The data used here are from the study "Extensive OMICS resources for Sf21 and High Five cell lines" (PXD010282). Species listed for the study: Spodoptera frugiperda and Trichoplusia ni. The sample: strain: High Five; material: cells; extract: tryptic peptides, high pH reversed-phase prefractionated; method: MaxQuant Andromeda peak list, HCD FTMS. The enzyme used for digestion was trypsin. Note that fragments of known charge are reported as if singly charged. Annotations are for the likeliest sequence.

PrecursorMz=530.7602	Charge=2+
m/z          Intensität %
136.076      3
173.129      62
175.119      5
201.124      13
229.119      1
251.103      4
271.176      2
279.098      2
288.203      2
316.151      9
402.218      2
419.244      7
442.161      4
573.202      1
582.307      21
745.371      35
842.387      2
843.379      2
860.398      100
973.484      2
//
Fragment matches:
m/z 175.119: y1 +R
m/z 288.203: y2 +L
m/z 419.244: y3 +M
m/z 582.307: y4 +Y
m/z 745.371: y5 +Y
m/z 860.398: y6 +D
m/z 973.484: y7 +L
m/z 201.124: b2 +SL
m/z 316.151: b3 +D
m/z 271.176: y2-NH3
m/z 402.218: y3-NH3
m/z 842.387: y6-H2O
m/z 843.379: y6-NH3
m/z 173.129: a2
m/z 229.119: internal-LD
m/z 251.103: internal-DY-CO
m/z 279.098: internal-DY
m/z 442.161: internal-DYY
m/z 573.202: internal-DYYM
m/z 136.076: Y immonium
Peptide candidates:
* SLDYYMLR: 99%
Mods: none | Calculated monoisotopic mass: 1059.5059 Da | Precursor mass error: -0.1 ppm | Cleavages seen: 7 of 7 | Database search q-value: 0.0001 | Residues whose order the peaks leave open: none